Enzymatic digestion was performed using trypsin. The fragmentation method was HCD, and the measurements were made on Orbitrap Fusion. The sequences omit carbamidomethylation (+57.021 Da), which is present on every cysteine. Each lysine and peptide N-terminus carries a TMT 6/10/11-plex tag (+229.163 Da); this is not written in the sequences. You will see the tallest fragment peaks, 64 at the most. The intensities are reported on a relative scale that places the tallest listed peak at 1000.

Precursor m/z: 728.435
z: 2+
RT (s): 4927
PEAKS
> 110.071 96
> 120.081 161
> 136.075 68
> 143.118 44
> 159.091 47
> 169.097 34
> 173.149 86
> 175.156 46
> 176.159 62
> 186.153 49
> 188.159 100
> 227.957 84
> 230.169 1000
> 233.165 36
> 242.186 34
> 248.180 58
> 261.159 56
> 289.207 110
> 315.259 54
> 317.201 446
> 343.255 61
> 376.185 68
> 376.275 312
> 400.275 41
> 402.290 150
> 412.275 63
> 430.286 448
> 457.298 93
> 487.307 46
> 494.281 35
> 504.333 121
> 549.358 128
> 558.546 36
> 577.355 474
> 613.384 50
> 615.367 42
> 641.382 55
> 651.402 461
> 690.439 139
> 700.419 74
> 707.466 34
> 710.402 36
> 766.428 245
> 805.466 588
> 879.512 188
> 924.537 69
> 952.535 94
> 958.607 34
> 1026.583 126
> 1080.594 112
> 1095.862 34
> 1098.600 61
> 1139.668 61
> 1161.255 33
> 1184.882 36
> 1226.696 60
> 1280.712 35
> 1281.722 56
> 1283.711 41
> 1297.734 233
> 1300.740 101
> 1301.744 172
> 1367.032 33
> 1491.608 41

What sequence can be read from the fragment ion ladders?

Charge 2+ and m/z 728.435 put the neutral mass of the precursor at 1454.855 Da.

We read the y series from the C-terminus, starting from water plus a proton (19.018):
y1 376.275: +357.257 = K(+229.16)
y2 504.333: +128.058 = Q
y3 651.402: +147.069 = F
y4 766.428: +115.026 = D
y5 879.512: +113.084 = L/I
y6 1026.583: +147.071 = F
y7 1139.668: +113.085 = L/I
From the end of the y ladder to the whole peptide (MH+): 316.19 = S with the terminal +229.16

b series, N-terminal residue first, counted from a proton (1.007):
b1 317.201: +316.194 = S with the terminal +229.16
b2 430.286: +113.085 = L/I
b3 577.355: +147.069 = F
b4 690.439: +113.084 = L/I
b5 805.466: +115.027 = D
b6 952.535: +147.069 = F
b7 1080.594: +128.059 = Q
How far from the last b ion to MH+ minus water? 357.26 = K(+229.16)

The spectrum is assigned to SLFLDFQK, calculated mass 1454.854 Da. The ladders do not distinguish L from I.

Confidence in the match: 99%
Peak annotations: 230.169 whole tag, 805.466 b5, 577.355 b3, 651.402 y3, 430.286 b2, 317.201 b1, 376.275 y1, 766.428 y4, 879.512 y5, 120.081 imm(F), 402.290 a2, 690.439 b4, 549.358 a3, 1026.583 y6, 504.333 y2, 1080.594 b7, 289.207 a1, 952.535 b6, 924.537 a6, 376.185 internal-FLD, 412.275 b2-H2O, 1139.668 y7, 261.159 internal-LF, 487.307 y2-NH3, 233.165 internal-LF-CO